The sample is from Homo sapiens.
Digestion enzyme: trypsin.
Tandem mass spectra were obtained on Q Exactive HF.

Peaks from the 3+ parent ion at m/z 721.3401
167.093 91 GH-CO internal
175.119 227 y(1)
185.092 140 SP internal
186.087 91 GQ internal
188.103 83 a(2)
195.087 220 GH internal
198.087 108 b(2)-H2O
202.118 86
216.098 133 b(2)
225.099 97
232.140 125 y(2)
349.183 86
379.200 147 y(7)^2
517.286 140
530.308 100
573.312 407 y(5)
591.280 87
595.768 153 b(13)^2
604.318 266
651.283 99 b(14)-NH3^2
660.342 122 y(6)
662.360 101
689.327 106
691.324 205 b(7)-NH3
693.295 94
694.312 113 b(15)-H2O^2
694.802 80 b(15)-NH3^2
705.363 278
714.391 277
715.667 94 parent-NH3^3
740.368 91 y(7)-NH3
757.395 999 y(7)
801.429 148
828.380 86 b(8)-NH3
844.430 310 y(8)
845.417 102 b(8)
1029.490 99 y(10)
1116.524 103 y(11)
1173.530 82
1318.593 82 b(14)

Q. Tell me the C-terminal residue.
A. R (arginine).

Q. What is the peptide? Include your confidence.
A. QSLGHGQHGSGSGQSPSPSR[Deamidated]GR [90%]

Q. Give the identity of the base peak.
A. The annotation at m/z 757.395 is y(7), which stands for the last 7 residues (PSPSRGR), charge 1+.

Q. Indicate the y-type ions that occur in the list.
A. y1, y2, y5, y6, y7, y8, y10 and y11.

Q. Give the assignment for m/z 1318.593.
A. mz=1318.593; ion=b(14); description=the first 14 residues (QSLGHGQHGSGSGQ), charge 1+

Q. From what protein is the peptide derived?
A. Hornerin (HRNR, Q86YZ3), residues 992 to 1013.